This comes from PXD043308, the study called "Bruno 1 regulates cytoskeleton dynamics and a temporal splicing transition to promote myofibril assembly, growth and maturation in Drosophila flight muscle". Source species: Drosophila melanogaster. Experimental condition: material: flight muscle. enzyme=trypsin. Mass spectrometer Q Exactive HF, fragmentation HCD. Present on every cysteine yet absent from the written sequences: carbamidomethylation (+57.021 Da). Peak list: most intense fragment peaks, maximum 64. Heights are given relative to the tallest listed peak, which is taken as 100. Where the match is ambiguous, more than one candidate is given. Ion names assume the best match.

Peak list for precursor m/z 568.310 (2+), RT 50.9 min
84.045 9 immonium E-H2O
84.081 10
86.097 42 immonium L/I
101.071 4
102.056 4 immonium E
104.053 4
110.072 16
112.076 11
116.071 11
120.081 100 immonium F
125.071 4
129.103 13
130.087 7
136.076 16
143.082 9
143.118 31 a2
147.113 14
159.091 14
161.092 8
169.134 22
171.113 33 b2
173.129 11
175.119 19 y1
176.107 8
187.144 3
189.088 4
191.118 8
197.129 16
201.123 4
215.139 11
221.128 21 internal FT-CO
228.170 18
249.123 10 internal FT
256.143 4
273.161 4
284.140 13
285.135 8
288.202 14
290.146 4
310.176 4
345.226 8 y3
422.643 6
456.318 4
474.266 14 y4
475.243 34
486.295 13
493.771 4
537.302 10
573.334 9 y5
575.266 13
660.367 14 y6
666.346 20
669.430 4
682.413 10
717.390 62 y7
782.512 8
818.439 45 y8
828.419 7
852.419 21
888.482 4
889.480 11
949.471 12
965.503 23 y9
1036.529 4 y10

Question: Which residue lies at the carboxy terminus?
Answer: R, that is, arginine.

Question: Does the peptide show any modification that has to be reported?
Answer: No.

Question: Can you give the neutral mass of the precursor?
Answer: In daltons, 1134.605, from (m/z − 1.00728) × 2.

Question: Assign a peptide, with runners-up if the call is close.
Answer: VAFTGSVEIGR (very high)

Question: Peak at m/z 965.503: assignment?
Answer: The peak at m/z 965.503 is assigned to y9, which represents the last 9 residues (FTGSVEIGR), charge 1+.

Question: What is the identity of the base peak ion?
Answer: Assignment for m/z 120.081: immonium F, i.e. the immonium ion of phenylalanine.

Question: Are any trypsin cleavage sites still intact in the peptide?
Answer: Missed sites: 0.